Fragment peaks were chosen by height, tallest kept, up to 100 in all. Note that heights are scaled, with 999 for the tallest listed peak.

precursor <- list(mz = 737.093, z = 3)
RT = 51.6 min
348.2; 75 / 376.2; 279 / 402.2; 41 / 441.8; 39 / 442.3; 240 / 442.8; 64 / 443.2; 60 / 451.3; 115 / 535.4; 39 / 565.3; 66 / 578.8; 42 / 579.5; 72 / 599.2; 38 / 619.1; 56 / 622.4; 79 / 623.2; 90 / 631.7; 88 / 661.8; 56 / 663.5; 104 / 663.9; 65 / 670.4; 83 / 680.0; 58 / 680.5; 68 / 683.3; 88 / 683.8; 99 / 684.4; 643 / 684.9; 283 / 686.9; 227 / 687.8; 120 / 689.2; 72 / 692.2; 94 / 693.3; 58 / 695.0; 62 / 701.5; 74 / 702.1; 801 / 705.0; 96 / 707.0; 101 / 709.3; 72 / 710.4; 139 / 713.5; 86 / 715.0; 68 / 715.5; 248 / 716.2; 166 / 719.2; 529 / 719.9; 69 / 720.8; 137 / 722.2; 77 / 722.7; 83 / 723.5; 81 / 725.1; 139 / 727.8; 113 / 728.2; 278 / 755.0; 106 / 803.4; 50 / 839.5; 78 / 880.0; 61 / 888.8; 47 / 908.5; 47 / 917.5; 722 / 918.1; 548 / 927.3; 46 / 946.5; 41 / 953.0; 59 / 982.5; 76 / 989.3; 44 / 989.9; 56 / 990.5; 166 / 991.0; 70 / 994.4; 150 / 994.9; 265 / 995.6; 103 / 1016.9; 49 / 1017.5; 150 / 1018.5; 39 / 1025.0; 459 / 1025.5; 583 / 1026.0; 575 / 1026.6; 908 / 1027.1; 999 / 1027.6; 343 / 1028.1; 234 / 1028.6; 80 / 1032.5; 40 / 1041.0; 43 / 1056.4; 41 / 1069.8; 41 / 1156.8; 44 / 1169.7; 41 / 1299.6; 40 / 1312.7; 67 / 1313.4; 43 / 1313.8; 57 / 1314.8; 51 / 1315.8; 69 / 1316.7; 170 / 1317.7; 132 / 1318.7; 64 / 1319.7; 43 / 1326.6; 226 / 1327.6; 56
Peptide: [TMTpro]-APGSVSYSSADK[TMTpro]K[TMTpro], probability 0.90
PTMs: a TMTpro tag on the N-terminus, a TMTpro tag on K12 and a TMTpro tag on K13; Molecular formula: C79[13C]21H164N18[15N]6O30; Theoretical neutral mass: 2208.2572 Da; Backbone bonds with an ion: 7 of 12; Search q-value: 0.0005; Protein: Internalin, putative (KY5_5654, A0A291QGE2); Measured neutral mass: 2208.257 Da
Identified fragments: 917.5 is y12++ | 376.2 is b1 | 442.3 is y2++ | 1326.6 is b11 | 451.3 is y1 | 622.4 is y6++ | 348.2 is a1 | 880.0 is b12++ | 1327.6 is b11 iso1 | 803.4 is b6 | 1156.8 is y5 | 1069.8 is y4

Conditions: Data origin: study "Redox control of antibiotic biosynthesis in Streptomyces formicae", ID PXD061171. The origin of the sample is Streptomyces formicae. Experimental condition: material: whole-cell biomass; medium: SFM agar; time: 5 days growth. The proteins were cleaved with trypsin. The instrument in this experiment was Orbitrap Eclipse; ions were fragmented by CID. Low-resolution MS/MS; allow 0.5 m/z on fragment masses.